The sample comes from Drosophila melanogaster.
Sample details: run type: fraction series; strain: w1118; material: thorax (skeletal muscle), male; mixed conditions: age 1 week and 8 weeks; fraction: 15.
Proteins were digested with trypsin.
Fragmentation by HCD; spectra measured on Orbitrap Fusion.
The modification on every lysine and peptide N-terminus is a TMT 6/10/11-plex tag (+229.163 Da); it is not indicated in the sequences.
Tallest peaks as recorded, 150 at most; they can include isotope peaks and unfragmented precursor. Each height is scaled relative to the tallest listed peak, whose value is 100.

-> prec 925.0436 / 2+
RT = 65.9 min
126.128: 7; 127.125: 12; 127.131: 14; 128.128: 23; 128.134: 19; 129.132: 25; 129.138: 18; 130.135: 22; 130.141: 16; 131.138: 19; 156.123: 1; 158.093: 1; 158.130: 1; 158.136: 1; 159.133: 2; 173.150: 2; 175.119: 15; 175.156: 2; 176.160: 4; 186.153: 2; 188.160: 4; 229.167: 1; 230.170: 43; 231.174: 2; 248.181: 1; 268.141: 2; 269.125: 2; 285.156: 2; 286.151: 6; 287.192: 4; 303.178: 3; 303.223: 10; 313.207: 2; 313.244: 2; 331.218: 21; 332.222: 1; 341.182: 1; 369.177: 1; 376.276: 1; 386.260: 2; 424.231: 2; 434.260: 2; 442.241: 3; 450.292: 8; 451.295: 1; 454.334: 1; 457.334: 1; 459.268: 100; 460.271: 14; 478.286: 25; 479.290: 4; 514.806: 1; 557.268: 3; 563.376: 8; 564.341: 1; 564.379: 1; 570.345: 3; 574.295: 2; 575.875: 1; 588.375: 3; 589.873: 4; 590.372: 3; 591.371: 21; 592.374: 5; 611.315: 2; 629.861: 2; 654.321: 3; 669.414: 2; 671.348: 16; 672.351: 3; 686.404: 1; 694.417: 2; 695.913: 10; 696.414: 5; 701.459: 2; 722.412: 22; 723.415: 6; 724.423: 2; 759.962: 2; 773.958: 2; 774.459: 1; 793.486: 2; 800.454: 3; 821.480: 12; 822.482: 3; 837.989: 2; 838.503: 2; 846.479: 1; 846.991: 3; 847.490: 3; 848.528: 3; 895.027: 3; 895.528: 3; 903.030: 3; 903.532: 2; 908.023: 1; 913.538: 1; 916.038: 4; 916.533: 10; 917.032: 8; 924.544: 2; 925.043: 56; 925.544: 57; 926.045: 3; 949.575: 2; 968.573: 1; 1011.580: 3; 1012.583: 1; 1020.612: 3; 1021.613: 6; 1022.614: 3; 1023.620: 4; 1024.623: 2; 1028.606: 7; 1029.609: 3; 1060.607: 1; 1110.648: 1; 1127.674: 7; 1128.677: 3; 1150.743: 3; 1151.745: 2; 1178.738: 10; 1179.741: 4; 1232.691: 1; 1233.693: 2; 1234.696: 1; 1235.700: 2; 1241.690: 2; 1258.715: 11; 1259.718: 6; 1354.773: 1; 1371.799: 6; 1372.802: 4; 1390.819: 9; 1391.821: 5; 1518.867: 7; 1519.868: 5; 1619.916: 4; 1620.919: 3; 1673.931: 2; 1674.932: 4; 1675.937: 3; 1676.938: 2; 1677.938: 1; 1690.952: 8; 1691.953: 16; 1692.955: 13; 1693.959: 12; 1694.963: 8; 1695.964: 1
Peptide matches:
1. TFIMVKPDGVQR, 99%
Modifications: only the fixed ones; Intensity explained: 82%; Cleavages seen: 10 of 11; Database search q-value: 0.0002; Protein: Nucleoside diphosphate kinase (awd, P08879); Location: 8-19; Species: Drosophila melanogaster; Order taken from the database: G9-V10
Fragment ions: y1 at 175.119; y2 at 303.178; y4 at 459.268; y5 at 574.295; y6 at 671.348; y7 at 1028.606; y7++ at 514.806; y8 at 1127.674; y8++ at 564.341; y9 at 1258.715; y9++ at 629.861; y10 at 1371.799; y10++ at 686.404; y11 at 1518.867; b1 at 331.218; b2 at 478.286; b3 at 591.371; b4 at 722.412; b5 at 821.480; b6 at 1178.738; b6++ at 589.873; b8 at 1390.819; b8++ at 695.913; b10++ at 773.958; b11++ at 837.989; y1-NH3 at 158.093; y2-NH3 at 286.151; y4-NH3 at 442.241; y5-NH3 at 557.268; y6-NH3 at 654.321; y7-NH3 at 1011.580; y8-NH3 at 1110.648; y9-NH3 at 1241.690; y10-NH3 at 1354.773; a1 at 303.223; a2 at 450.292; a3 at 563.376; a4 at 694.417; a5 at 793.486; a6 at 1150.743; p-H2O++ at 916.038; p-NH3++ at 916.533; p++ at 925.043; int(GVQ) at 285.156; int(PDGV) at 369.177; int(VK) at 457.334; int(KPD) at 570.345; int(MVK) at 588.375; int(VKPD) at 669.414; int(IMVK) at 701.459; whole tag at 230.170; tag reporter at 126.128; tag reporter at 127.125; tag reporter at 127.131; tag reporter at 128.128; tag reporter at 128.134; tag reporter at 129.132; tag reporter at 129.138; tag reporter at 130.135; tag reporter at 130.141; tag reporter at 131.138; whole tag isotope at 231.174; b1 isotope at 332.222; a2 isotope at 451.295; y4 isotope at 460.271; b2 isotope at 479.290; a3 isotope at 564.379; b6++ isotope at 590.372; b3 isotope at 592.374; y6 isotope at 672.351; b8++ isotope at 696.414; b4 isotope at 723.415; b4 2nd isotope at 724.423; b10++ isotope at 774.459; b5 isotope at 822.482; p-NH3++ isotope at 917.032; p++ isotope at 925.544; p++ 2nd isotope at 926.045; y7-NH3 isotope at 1012.583; y7 isotope at 1029.609; y8 isotope at 1128.677; a6 isotope at 1151.745; b6 isotope at 1179.741; y9 isotope at 1259.718; y10 isotope at 1372.802; b8 isotope at 1391.821; y11 isotope at 1519.868